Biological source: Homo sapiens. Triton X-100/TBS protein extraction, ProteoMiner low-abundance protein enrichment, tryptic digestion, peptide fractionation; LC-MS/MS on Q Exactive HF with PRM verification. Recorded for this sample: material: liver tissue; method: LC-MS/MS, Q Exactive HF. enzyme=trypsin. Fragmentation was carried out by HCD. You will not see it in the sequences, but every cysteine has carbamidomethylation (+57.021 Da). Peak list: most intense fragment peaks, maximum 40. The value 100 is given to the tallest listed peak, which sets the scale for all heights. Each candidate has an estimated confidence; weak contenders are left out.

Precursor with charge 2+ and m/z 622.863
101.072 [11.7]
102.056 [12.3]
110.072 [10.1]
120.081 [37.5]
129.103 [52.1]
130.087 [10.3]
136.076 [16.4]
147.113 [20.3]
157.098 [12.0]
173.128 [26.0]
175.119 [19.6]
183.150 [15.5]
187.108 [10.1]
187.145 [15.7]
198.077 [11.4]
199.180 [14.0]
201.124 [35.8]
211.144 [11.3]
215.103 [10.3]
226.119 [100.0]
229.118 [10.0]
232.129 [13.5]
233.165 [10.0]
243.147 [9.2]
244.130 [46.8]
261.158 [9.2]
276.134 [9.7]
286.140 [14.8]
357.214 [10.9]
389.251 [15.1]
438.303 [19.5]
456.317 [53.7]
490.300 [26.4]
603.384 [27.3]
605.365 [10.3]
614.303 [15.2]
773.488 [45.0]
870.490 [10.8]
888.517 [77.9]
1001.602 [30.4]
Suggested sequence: (+43.01)-SLIDGILTNKK
ID confidence: 98%
Modified residues: carbamylation on the N-terminus
Formula: C54H97N15O18
Monoisotopic mass: 1243.7136 Da
Matched intensity: 58%
Backbone bonds with an ion: 7 of 10
Source protein: 17-beta-hydroxysteroid dehydrogenase 13 (HSD17B13, Q7Z5P4)
Residues: 245-255
Observed mass: 1243.711 Da
Peak labels: b2-H2O at 226.119 | y8 at 888.517 | y1-H2O at 129.103 | b2 at 244.130 | y7 at 773.488 | internal ID-CO at 201.124 | y9 at 1001.602 | y5 at 603.384 | y4 at 490.300 | y1 at 147.113 | y3 at 389.251 | internal IDG at 286.140 | b3 at 357.214 | y1-NH3 at 130.087 | internal ID at 229.118 | internal NK at 243.147